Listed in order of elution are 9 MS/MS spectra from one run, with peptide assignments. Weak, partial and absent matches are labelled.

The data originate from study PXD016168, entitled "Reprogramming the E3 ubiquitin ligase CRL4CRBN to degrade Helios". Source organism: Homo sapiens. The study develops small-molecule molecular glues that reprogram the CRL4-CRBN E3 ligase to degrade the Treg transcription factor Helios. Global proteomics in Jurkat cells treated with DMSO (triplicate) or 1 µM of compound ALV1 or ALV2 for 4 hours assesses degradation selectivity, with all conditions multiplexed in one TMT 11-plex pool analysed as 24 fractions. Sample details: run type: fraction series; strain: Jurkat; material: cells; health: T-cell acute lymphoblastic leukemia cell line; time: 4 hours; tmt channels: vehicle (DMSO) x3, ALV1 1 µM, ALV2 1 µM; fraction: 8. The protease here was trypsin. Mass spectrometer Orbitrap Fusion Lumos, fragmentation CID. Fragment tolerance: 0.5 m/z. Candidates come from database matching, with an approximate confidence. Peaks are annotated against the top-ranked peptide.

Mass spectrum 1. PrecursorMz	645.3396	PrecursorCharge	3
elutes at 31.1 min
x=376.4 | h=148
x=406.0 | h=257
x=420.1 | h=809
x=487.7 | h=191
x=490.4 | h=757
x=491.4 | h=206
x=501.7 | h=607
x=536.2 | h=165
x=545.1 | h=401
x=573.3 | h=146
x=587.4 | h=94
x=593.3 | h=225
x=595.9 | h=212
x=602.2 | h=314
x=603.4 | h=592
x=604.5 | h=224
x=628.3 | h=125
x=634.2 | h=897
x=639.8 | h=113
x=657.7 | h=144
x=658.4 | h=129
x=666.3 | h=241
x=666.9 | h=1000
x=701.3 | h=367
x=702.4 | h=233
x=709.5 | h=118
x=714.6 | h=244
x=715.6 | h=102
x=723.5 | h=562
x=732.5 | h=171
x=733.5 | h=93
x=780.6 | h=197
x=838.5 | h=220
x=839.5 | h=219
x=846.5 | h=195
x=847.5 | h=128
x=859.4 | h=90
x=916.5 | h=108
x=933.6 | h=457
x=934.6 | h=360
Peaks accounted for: 376.4 y1 | 490.4 y2 | 603.4 y3 | 732.5 y4 | 846.5 y5 | 933.6 y6 | 587.4 b3 | 701.3 b4 | 838.5 b5 | 420.1 b5++ | 501.7 b6++ | 545.1 b7++ | 602.2 b8++ | 666.3 b9++ | 916.5 y6-NH3 | 491.4 y2 isotope | 604.5 y3 isotope | 733.5 y4 isotope | 847.5 y5 isotope
Best hit: (+229.16)-EEVNHYSNEINK(+229.16), 99%
PTMs: a TMT 6/10/11-plex tag on the N-terminus and a TMT 6/10/11-plex tag on K12
Calculated monoisotopic mass: 1932.9947 Da
Order not shown by the fragments: E1-V3

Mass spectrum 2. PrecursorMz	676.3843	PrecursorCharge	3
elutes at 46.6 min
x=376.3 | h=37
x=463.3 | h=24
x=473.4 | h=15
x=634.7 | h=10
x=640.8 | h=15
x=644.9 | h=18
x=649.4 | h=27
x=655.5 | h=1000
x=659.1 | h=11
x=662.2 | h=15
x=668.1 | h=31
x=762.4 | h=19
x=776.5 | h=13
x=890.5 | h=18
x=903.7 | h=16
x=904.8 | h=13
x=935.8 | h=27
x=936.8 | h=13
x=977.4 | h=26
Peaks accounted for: 376.3 y1 | 977.4 b7-H2O
Best hit: (+229.16)-GAM(+15.99)IIYTSGTTGRPK(+229.16), 60%

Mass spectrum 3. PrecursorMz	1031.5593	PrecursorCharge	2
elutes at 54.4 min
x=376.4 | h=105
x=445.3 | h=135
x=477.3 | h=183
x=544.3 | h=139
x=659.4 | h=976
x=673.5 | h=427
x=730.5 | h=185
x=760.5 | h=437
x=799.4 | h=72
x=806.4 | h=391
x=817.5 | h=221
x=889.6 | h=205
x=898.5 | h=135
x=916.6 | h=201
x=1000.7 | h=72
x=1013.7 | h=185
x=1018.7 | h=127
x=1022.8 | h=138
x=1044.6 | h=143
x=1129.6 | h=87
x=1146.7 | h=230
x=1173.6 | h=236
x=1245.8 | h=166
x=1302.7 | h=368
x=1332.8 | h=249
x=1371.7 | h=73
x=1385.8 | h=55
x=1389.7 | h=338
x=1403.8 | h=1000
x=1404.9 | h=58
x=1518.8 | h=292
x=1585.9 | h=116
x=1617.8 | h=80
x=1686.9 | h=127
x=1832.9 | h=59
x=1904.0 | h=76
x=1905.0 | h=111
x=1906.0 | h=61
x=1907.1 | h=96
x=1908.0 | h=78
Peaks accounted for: 376.4 y1 | 477.3 y2 | 673.5 y4 | 760.5 y5 | 889.6 y6 | 1018.7 y7 | 1146.7 y8 | 1245.8 y9 | 1332.8 y10 | 1403.8 y11 | 1518.8 y12 | 1617.8 y13 | 445.3 b3 | 544.3 b4 | 659.4 b5 | 730.5 b6 | 817.5 b7 | 916.6 b8 | 1044.6 b9 | 1173.6 b10 | 1302.7 b11 | 1389.7 b12 | 1585.9 b14 | 1686.9 b15 | 1000.7 y7-H2O | 1129.6 y8-NH3 | 1385.8 y11-H2O | 799.4 b7-H2O | 898.5 b8-H2O | 1371.7 b12-H2O | 1022.8 prec-H2O++ | 1404.9 y11 isotope
Best hit: (+229.16)-GSAVDASVQEESPVTK(+229.16), 99%
PTMs: a TMT 6/10/11-plex tag on the N-terminus and a TMT 6/10/11-plex tag on K16
Calculated monoisotopic mass: 2061.0996 Da
Order not shown by the fragments: G1-A3, P13-V14

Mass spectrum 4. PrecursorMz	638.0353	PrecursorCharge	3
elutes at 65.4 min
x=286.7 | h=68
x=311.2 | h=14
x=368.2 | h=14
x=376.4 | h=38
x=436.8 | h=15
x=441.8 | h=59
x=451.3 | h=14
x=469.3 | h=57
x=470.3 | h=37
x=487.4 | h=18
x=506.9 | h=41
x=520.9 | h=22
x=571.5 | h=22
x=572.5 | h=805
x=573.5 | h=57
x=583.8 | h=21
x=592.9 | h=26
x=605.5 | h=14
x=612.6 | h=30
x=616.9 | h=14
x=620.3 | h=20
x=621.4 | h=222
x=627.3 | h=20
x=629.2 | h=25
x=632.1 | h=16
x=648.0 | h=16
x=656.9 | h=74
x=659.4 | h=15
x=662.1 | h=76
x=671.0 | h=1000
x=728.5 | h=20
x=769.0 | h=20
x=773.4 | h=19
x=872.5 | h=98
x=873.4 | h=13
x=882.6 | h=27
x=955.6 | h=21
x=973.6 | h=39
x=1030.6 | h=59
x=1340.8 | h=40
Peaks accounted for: 376.4 y1 | 572.5 y3 | 286.7 y3++ | 728.5 y5 | 882.6 y7 | 441.8 y7++ | 520.9 y9++ | 627.3 y11++ | 487.4 b3 | 659.4 b5 | 773.4 b6 | 872.5 b7 | 973.6 b8 | 1030.6 b9 | 592.9 b11++ | 621.4 b12++ | 1340.8 b13 | 671.0 b13++ | 469.3 b3-H2O | 955.6 b8-H2O | 506.9 b9-H2O++ | 583.8 b11-H2O++ | 612.6 b12-H2O++ | 662.1 b13-H2O++ | 573.5 y3 isotope | 873.4 b7 isotope
Best hit: (+229.16)-GAEATNVTGPGGVPVK(+229.16), 99%
PTMs: a TMT 6/10/11-plex tag on the N-terminus and a TMT 6/10/11-plex tag on K16
Calculated monoisotopic mass: 1911.0831 Da
Order not shown by the fragments: G1-E3, A4-T5, P10-G11, P14-V15

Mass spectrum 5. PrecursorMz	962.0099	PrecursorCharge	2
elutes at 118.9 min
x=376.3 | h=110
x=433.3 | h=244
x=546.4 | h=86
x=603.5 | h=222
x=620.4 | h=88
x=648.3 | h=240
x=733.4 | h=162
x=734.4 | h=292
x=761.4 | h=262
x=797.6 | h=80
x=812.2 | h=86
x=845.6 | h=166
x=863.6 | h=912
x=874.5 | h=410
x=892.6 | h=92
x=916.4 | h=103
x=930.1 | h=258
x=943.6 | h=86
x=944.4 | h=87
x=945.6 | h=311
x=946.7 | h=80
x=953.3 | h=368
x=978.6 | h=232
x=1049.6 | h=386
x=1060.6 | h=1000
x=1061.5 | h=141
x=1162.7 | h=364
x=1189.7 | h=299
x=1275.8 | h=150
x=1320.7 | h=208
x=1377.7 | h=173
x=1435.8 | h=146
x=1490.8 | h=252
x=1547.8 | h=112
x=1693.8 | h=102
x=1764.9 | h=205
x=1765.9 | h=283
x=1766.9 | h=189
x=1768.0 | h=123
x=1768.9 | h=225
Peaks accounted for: 376.3 y1 | 433.3 y2 | 546.4 y3 | 603.5 y4 | 734.4 y5 | 863.6 y6 | 978.6 y7 | 1049.6 y8 | 1162.7 y9 | 1275.8 y10 | 1435.8 y11 | 648.3 b4 | 761.4 b5 | 874.5 b6 | 945.6 b7 | 1060.6 b8 | 1189.7 b9 | 1320.7 b10 | 1377.7 b11 | 1490.8 b12 | 1547.8 b13 | 845.6 y6-H2O | 620.4 a4 | 733.4 a5 | 953.3 prec-H2O++ | 946.7 b7 isotope | 1061.5 b8 isotope
Best hit: (+229.16)-GNSC(+57.02)ILADEMGLGK(+229.16), 99%
PTMs: a TMT 6/10/11-plex tag on the N-terminus, carbamidomethylation on C4 and a TMT 6/10/11-plex tag on K14
Calculated monoisotopic mass: 1922.0007 Da
Order not shown by the fragments: G1-S3

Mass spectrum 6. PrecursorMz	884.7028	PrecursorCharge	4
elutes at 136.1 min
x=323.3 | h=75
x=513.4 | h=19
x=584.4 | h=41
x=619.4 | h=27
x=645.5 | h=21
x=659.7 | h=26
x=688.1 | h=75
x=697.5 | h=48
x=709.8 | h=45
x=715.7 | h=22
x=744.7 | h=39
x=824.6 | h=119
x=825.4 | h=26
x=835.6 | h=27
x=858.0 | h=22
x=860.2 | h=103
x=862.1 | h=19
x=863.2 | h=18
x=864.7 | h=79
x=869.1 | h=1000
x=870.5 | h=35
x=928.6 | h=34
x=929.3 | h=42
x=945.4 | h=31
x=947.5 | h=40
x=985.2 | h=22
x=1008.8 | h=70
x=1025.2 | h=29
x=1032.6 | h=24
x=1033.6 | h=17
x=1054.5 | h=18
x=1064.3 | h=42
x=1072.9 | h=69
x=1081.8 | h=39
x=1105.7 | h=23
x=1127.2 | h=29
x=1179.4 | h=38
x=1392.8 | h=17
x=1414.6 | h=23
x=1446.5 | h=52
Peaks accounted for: 645.5 y3 | 323.3 y3++ | 824.6 y13++ | 860.2 y14++ | 619.4 y15+++ | 513.4 b3 | 584.4 b4 | 697.5 b5 | 869.1 b7 | 1032.6 b8 | 1392.8 b11 | 1025.2 b16++ | 1033.6 b8 isotope
Best hit: (+229.16)-GLLALGDYM(+15.99)NVQC(+57.02)HAC(+57.02)IGGTNVGEDIRK(+229.16), 99%
PTMs: a TMT 6/10/11-plex tag on the N-terminus, oxidation on M9, carbamidomethylation on C13, carbamidomethylation on C16 and a TMT 6/10/11-plex tag on K28
Calculated monoisotopic mass: 3534.7787 Da
Order not shown by the fragments: G1-L3, G6-D7, M9-V11, Q12-C13, I17-D25, I26-K28

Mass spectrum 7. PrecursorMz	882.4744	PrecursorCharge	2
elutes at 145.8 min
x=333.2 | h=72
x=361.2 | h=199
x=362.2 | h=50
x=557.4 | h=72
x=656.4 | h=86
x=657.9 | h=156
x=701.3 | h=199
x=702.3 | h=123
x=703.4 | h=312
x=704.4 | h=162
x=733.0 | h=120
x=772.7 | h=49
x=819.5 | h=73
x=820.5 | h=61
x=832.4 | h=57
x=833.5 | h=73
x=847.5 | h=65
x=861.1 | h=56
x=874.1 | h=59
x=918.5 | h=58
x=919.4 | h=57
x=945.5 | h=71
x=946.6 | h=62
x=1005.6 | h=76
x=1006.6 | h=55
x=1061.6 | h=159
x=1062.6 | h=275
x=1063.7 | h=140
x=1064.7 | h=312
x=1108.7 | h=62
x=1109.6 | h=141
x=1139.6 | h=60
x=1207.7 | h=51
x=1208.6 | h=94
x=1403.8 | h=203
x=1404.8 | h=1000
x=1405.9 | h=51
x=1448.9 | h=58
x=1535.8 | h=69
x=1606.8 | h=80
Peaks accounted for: 703.4 y6 | 832.4 y7 | 945.5 y8 | 1108.7 y9 | 1207.7 y10 | 1403.8 y12 | 361.2 b1 | 557.4 b3 | 656.4 b4 | 819.5 b5 | 1061.6 b7 | 333.2 a1 | 362.2 b1 isotope | 704.4 y6 isotope
Best hit: (+229.16)-MPVVYLEPC(+57.02)AVTR, 99%
PTMs: a TMT 6/10/11-plex tag on the N-terminus and carbamidomethylation on C9
Calculated monoisotopic mass: 1762.9313 Da
Order not shown by the fragments: P2-V3, P8-R13

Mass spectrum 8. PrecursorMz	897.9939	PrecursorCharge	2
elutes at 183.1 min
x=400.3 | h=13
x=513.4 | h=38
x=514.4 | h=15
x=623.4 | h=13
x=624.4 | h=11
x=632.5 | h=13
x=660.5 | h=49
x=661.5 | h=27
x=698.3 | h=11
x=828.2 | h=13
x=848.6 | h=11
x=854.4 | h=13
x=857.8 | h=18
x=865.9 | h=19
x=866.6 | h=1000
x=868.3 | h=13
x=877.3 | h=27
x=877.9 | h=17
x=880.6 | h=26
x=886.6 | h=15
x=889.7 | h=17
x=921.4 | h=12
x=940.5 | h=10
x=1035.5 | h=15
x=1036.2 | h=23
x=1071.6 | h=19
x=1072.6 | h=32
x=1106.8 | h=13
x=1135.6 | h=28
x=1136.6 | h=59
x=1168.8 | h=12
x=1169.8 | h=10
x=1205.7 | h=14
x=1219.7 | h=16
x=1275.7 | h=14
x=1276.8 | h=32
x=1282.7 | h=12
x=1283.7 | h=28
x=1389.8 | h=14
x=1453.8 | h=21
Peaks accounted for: 1135.6 y10 | 513.4 b3 | 660.5 b4 | 514.4 b3 isotope | 661.5 b4 isotope
Best hit: (+229.16)-LGLFPANYVAPM(+15.99)TR, 85%; else (+229.16)-AVIFTC(+57.02)GGSRWRR, 10%
Another sequence also explains some of the peaks.
PTMs: a TMT 6/10/11-plex tag on the N-terminus and oxidation on M12
Calculated monoisotopic mass: 1793.9701 Da
Order not shown by the fragments: L1-L3, P5-R14

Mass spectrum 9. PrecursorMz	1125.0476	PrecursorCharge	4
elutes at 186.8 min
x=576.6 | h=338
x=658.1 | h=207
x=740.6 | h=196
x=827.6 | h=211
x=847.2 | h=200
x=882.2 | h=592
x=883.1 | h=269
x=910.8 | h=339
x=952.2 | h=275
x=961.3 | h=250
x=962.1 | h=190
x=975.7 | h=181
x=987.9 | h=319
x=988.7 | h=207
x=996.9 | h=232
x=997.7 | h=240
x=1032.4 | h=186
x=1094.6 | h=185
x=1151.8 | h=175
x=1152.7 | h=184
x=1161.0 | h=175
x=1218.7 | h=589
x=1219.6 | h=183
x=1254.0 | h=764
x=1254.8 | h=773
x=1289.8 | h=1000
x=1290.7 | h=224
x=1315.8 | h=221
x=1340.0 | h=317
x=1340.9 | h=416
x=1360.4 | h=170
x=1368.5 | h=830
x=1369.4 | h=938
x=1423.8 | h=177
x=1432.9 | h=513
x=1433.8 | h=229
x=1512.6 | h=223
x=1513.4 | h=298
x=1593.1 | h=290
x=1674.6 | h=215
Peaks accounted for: 1161.0 y21++ | 1254.0 y23++ | 1368.5 y26++ | 1512.6 y29++ | 827.6 b5 | 576.6 b8++ | 658.1 b9++ | 882.2 b13++ | 910.8 b14++ | 961.3 b15++ | 996.9 b16++ | 1032.4 b17++ | 1593.1 b27++ | 1360.4 b35+++ | 1094.6 y10-H2O | 740.6 b4 or y20+++ | 1151.8 b8 or y21-H2O++ | 1340.0 y25++ or y37+++
Best hit: (+229.16)-IHFISPNIYC(+57.02)C(+57.02)GAGTAADTDM(+15.99)TTQLISSNLELHSLSTGR, 90%
PTMs: a TMT 6/10/11-plex tag on the N-terminus, carbamidomethylation on C10, carbamidomethylation on C11 and oxidation on M21
Calculated monoisotopic mass: 4496.1613 Da
Order not shown by the fragments: I1-S5, P6-I8, C11-A13, T19-S27, S28-L35, S36-R39